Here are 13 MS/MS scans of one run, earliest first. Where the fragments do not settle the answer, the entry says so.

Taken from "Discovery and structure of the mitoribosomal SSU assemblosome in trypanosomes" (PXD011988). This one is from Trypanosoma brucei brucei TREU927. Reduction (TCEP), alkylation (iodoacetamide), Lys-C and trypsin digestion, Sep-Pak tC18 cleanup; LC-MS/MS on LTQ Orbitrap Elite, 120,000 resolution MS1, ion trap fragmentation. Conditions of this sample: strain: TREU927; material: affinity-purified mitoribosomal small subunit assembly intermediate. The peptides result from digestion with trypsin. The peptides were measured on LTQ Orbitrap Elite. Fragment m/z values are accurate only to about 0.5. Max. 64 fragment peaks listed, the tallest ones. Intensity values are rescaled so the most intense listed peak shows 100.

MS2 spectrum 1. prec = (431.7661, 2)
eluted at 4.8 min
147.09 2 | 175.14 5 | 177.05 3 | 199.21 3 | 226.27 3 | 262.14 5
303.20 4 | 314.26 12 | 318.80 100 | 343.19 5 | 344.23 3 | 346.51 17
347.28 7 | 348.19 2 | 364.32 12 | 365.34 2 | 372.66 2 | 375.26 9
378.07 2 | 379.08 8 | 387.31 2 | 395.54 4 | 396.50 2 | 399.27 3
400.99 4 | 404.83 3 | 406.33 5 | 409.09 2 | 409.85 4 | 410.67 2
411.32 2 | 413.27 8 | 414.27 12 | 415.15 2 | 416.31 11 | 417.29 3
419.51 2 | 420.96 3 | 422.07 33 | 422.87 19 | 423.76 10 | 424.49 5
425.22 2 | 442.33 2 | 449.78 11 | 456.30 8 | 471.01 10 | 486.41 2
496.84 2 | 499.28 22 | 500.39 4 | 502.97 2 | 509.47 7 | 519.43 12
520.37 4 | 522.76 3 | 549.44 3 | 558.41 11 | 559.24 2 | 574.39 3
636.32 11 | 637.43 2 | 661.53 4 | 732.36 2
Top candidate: ILHGVAPR
Probability correct: 0.95
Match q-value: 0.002 | Measured neutral mass: 861.518 Da
Peak identities:
318.80,y6 2+
499.28,y5
364.32,b3
636.32,y6
375.26,y7 2+
175.14,y1
343.19,y3
500.39,y5 M+1
199.21,a2
442.33,y4
365.34,b3 M+1
637.43,y6 M+1
425.22,y4-NH3

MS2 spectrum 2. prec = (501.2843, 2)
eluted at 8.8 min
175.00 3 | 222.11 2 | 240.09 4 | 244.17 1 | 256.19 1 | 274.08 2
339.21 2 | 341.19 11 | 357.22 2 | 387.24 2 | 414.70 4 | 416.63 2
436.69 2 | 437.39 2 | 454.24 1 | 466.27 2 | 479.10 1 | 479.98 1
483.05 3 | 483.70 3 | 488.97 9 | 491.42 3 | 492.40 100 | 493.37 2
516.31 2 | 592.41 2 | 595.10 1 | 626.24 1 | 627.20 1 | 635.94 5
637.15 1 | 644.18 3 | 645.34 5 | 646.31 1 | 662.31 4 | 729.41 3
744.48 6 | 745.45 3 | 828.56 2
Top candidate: EKVEELVR
Probability correct: 0.99
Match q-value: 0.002 | Measured neutral mass: 1000.554 Da
Peak identities:
492.40,parent-H2O 2+
744.48,y6
645.34,y5
240.09,b2-H2O
745.45,y6 M+1
175.00,y1
387.24,y3
357.22,b3
516.31,y4
436.69,y7 2+
646.31,y5 M+1

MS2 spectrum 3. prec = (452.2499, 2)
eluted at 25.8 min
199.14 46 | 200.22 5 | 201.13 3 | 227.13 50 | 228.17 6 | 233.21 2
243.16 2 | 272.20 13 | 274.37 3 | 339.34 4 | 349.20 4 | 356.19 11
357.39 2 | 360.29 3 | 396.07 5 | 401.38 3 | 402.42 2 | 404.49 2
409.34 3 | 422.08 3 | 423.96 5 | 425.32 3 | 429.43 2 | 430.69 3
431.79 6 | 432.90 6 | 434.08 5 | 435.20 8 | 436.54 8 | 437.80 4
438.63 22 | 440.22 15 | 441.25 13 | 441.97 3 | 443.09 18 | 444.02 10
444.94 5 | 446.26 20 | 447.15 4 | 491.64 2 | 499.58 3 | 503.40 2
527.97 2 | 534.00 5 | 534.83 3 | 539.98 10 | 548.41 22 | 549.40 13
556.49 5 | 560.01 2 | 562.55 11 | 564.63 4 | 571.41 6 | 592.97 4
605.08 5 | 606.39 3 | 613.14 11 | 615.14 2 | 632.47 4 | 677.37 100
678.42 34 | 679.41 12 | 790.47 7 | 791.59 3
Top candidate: ILEFEPR
Probability correct: 0.65
Measured neutral mass: 902.485 Da
Peak identities:
677.37,y5
227.13,b2
199.14,a2
678.42,y5 M+1
548.41,y4
443.09,parent-H2O 2+
272.20,y2
356.19,b3
790.47,y6
632.47,b5
401.38,y3
791.59,y6 M+1
503.40,b4

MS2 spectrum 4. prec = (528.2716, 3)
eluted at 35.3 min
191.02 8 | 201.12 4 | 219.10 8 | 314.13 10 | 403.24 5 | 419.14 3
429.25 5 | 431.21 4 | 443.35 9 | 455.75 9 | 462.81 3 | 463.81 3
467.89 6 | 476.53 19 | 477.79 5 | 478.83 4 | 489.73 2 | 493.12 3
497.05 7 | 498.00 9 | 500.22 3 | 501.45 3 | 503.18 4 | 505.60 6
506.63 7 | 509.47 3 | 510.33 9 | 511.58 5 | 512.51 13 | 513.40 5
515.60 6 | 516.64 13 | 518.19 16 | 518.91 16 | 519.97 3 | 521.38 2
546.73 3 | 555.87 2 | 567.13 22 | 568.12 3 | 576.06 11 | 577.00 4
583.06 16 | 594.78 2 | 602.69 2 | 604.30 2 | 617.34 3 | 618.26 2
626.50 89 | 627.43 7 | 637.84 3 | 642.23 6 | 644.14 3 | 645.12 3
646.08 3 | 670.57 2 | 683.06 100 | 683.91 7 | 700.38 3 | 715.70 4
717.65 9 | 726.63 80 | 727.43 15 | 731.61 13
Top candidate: unassigned
Measured neutral mass: 1581.793 Da

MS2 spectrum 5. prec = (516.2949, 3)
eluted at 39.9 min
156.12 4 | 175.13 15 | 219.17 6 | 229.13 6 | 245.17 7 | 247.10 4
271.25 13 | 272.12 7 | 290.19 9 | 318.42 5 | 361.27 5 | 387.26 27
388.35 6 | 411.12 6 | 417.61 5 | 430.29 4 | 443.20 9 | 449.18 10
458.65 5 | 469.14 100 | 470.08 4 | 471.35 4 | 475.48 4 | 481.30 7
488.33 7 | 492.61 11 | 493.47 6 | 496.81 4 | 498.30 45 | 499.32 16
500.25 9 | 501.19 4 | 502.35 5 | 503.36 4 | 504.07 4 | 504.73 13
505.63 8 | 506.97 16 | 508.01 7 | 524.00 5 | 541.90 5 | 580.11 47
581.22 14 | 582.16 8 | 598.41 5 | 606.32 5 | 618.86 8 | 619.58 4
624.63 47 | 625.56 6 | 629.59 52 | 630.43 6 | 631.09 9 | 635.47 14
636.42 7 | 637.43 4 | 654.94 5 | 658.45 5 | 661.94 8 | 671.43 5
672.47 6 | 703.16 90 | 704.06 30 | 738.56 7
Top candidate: AAFVLC[Carbamidomethyl]HIPLHLR
Probability correct: 0.98
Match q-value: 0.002 | Measured neutral mass: 1545.863 Da
Peak identities:
469.14,y11 3+
703.16,y11 2+
629.59,y10 2+
580.11,y9 2+
387.26,y9 3+
175.13,y1
635.47,y5
271.25,y2-NH3
290.19,b3
443.20,y7 2+
636.42,y5 M+1
738.56,y12 2+
502.35,b5

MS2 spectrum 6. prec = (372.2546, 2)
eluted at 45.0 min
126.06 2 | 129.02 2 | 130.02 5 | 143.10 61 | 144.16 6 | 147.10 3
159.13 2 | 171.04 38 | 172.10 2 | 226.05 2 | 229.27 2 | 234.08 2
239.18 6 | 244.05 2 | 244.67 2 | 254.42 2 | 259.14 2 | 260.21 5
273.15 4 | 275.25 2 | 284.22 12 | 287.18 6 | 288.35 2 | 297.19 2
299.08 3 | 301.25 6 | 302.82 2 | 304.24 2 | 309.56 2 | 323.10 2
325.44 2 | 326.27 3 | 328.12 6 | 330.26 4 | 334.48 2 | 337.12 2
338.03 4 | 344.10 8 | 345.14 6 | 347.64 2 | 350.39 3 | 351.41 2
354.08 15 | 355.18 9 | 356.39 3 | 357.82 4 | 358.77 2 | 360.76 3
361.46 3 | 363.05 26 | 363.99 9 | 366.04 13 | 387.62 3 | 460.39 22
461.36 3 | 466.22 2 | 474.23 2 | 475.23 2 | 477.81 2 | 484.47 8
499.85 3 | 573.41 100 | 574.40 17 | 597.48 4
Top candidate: GLLSLLK
Probability correct: 0.70
Measured neutral mass: 742.495 Da
Peak identities:
573.41,y5
143.10,a2
171.04,b2
363.05,parent-H2O 2+
460.39,y4
574.40,y5 M+1
284.22,b3
484.47,b5
260.21,y2
597.48,b6
147.10,y1
461.36,y4 M+1

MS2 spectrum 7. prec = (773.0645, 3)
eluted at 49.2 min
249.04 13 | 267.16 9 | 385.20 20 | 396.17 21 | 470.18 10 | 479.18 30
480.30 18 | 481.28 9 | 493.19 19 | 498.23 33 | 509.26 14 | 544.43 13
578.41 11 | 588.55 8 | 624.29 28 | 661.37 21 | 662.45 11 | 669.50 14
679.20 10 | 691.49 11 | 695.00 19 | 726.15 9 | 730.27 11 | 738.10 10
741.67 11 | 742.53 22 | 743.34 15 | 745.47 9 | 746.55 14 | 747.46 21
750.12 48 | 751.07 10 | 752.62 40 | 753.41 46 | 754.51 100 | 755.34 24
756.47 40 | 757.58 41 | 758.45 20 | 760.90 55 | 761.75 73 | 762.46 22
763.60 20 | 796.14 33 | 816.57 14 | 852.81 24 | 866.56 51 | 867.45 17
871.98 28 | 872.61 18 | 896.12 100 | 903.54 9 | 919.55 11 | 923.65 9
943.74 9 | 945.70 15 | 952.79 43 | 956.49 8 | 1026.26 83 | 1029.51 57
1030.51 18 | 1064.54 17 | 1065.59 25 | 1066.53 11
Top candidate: not identified
Measured neutral mass: 2316.172 Da

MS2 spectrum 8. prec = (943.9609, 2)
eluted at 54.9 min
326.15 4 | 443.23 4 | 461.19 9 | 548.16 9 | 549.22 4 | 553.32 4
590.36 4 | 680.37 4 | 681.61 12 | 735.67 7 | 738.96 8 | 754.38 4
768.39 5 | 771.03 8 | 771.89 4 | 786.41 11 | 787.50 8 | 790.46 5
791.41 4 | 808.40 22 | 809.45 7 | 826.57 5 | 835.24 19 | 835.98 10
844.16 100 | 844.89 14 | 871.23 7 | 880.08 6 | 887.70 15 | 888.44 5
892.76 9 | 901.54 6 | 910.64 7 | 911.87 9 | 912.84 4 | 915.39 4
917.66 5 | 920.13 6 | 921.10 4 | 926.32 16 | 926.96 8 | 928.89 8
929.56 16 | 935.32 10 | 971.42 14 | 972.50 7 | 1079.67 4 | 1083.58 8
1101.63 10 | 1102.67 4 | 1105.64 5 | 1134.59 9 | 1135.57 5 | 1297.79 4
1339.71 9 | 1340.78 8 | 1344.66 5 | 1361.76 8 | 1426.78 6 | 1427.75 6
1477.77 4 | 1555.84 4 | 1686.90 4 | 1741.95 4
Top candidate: no reliable match
Measured neutral mass: 1885.907 Da

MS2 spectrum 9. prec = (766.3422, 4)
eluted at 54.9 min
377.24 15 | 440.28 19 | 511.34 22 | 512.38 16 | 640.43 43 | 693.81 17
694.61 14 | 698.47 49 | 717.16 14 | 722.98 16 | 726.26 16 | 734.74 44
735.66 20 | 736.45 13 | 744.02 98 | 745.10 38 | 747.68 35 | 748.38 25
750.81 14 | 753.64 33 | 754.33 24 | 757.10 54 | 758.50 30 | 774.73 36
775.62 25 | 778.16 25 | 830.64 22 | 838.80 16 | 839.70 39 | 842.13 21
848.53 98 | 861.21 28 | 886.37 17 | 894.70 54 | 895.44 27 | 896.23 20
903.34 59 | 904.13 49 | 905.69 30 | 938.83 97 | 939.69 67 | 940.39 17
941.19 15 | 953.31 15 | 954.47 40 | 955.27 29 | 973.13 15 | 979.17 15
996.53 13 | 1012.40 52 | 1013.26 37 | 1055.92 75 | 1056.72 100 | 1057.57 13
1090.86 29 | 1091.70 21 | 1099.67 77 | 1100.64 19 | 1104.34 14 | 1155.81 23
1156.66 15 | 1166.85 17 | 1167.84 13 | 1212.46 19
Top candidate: unknown
Measured neutral mass: 3061.340 Da

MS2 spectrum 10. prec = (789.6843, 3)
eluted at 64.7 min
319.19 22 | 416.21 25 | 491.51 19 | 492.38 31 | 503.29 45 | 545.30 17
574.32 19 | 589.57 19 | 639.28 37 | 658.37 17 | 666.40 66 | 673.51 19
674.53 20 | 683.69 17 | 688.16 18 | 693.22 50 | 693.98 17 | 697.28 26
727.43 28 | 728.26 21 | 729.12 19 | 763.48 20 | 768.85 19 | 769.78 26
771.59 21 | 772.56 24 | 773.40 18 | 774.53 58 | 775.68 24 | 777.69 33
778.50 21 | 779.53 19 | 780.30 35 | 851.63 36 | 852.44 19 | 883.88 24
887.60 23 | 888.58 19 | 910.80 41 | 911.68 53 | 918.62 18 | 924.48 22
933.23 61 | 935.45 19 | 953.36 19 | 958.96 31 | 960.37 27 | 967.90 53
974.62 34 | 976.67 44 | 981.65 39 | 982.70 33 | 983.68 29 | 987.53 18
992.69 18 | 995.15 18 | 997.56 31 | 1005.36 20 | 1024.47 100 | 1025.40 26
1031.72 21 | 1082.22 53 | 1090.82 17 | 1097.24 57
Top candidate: C[Carbamidomethyl]HVAMNMEAYYSMLYSLQR
Probability correct: 0.90
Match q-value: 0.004 | Measured neutral mass: 2366.031 Da
Peak identities:
666.40,y5
933.23,b15 2+
1097.24,b18 2+
503.29,y4
976.67,b16 2+
910.80,y7
851.63,b14 2+
997.56,y8
416.21,y3

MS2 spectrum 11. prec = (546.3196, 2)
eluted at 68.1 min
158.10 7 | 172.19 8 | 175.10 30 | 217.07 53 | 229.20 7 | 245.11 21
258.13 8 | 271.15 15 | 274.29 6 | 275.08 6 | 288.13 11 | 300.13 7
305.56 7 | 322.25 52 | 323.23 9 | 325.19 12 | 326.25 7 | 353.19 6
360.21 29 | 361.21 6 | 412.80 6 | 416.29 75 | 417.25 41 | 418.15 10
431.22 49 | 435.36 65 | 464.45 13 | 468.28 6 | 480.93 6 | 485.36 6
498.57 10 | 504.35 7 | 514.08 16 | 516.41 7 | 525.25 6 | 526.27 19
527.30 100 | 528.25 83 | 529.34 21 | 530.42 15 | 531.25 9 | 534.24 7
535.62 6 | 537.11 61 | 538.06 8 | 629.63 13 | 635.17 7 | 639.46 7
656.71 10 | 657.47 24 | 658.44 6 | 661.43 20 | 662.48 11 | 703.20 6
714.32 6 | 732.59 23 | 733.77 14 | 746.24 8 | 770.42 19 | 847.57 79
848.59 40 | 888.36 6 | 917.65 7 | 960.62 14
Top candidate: MLDALLIFR
Probability correct: 0.99
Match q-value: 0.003 | Measured neutral mass: 1090.625 Da
Peak identities:
847.57,y7
435.36,y3
537.11,parent-H2O 2+
217.07,a2
322.25,y2
431.22,b4
848.59,y7 M+1
175.10,y1
360.21,b3
657.47,b6
732.59,y6
245.11,b2
661.43,y5
526.27,b5-H2O
770.42,b7
960.62,y8
662.48,y5 M+1
516.41,a5
917.65,b8
158.10,y1-NH3
639.46,b6-H2O
361.21,b3 M+1
658.44,b6 M+1
480.93,y8 2+

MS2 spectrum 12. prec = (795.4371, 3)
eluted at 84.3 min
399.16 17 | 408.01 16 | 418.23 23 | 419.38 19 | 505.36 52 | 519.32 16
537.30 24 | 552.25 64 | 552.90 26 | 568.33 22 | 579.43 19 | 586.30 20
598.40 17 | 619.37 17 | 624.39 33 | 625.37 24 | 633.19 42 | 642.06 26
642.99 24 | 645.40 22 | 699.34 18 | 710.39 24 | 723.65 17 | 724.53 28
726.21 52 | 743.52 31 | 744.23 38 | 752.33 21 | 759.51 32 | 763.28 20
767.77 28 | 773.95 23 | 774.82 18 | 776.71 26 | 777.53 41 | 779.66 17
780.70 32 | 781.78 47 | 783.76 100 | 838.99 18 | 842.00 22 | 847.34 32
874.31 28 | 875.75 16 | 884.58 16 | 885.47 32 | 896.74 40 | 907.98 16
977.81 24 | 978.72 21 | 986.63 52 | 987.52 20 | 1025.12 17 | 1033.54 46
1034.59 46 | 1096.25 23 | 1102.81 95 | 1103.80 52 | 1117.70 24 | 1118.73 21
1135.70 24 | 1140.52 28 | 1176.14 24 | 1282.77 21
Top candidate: KMVNEYGVLTFPTVLIFLDGK
Probability correct: 0.65
Measured neutral mass: 2383.289 Da
Peak identities:
1102.81,y10
552.25,y10 2+
1103.80,y10 M+1
1033.54,b18 2+
1034.59,b9
847.34,b15 2+
642.06,b11 2+
1135.70,b10
568.33,b10 2+
1282.77,b11
579.43,y5

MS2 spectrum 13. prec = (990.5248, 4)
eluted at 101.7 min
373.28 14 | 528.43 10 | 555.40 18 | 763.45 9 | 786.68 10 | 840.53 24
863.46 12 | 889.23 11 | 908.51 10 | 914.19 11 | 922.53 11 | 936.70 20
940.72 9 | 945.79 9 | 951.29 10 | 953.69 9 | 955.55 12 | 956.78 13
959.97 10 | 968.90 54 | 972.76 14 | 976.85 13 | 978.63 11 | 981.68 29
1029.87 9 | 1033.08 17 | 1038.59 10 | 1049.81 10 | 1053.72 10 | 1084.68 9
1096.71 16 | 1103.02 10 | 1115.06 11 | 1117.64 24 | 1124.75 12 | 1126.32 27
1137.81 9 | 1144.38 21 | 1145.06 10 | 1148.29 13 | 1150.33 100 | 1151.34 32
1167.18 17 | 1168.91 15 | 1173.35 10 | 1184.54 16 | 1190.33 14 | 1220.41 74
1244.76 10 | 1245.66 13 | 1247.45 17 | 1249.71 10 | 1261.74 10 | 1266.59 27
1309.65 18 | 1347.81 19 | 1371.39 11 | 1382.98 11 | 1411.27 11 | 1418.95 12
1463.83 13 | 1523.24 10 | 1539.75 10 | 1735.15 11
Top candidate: none found
Measured neutral mass: 3958.070 Da